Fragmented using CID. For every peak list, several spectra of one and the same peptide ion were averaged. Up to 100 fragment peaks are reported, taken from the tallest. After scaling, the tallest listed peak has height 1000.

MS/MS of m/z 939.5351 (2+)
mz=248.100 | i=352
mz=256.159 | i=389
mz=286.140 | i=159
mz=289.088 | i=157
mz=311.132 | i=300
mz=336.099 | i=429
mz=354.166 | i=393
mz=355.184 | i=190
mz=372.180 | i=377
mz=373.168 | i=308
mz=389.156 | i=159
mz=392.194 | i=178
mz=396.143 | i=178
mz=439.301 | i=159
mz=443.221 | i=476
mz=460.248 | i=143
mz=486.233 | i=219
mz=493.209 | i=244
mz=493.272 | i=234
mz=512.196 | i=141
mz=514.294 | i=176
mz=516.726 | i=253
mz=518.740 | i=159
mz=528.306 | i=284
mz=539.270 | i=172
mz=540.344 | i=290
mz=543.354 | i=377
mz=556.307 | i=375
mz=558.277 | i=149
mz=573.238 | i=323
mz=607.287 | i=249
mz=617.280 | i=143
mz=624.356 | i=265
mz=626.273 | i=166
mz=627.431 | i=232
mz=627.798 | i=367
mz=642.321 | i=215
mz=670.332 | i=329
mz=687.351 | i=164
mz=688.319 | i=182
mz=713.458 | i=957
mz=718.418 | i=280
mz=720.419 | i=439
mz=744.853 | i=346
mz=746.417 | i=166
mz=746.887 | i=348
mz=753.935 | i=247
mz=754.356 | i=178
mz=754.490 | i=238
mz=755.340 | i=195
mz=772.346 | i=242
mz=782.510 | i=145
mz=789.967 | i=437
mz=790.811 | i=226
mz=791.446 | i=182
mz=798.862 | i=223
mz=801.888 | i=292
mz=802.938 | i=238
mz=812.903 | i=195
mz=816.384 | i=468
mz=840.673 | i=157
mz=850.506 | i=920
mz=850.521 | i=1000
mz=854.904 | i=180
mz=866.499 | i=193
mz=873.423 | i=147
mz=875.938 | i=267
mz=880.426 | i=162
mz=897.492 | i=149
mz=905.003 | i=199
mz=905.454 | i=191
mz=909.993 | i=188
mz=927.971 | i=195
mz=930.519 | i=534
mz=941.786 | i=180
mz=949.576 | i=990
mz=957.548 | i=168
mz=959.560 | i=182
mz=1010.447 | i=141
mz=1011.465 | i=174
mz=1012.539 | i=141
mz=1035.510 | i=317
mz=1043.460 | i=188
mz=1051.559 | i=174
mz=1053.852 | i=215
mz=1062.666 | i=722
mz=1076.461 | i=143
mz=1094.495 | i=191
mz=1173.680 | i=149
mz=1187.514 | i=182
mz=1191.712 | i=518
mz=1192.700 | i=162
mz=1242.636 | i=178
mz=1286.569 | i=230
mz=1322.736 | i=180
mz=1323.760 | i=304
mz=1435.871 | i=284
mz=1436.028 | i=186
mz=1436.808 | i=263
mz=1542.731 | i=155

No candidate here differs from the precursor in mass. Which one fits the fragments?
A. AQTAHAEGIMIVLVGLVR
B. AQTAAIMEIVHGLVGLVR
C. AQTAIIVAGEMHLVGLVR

Selected: B, AQTAAIMEIVHGLVGLVR. The b and y ions that match come to 6 for A, 15 for B and 5 for C.

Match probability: 99%
Fragment assignments:
  256.159 int(AAI)
  354.166 b(4)-H2O+
  372.180 b(4)+
  443.221 b(5)+
  528.306 a(6)+
  539.270 b(6)-NH3+
  543.354 y(5)+
  556.307 b(6)+
  670.332 b(7)-NH3+
  687.351 b(7)+
  713.458 y(7)+
  718.418 y(13)++
  753.935 y(14)++
  802.938 b(16)++
  816.384 b(8)+
  850.521 y(8)+
  930.519 prec-H2O++
  949.576 y(9)+
  1062.666 y(10)+
  1173.680 y(11)-H2O+
  1191.712 y(11)+
  1192.700 y(11)+ isotope
  1322.736 y(12)+